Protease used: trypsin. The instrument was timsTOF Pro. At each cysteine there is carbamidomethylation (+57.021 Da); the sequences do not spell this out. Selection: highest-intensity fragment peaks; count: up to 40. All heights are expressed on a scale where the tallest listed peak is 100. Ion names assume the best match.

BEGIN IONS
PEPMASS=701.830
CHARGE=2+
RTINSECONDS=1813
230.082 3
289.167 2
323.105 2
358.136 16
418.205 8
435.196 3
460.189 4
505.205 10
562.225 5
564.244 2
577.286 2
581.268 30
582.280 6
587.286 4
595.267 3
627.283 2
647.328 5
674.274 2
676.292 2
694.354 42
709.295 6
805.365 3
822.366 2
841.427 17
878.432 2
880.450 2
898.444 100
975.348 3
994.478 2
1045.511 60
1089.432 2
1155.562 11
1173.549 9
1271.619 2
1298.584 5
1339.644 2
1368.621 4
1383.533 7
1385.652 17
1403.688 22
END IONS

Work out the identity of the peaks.
418.205	y3
581.268	y4
694.354	y5
841.427	y6
898.444	y7
1045.511	y8
587.286	y9^2
358.136	b3
505.205	b4
562.225	b5
709.295	b6
564.244	y4-NH3
1155.562	y9-H2O

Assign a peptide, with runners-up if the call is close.
NDQFGFLYENR (confidence 99%)

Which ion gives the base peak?
The ion y7 gives the peak at m/z 898.444; it corresponds to the last 7 residues (GFLYENR), charge 1+.

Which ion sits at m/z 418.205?
The ion y3 accounts for m/z 418.205: the last 3 residues (ENR), charge 1+.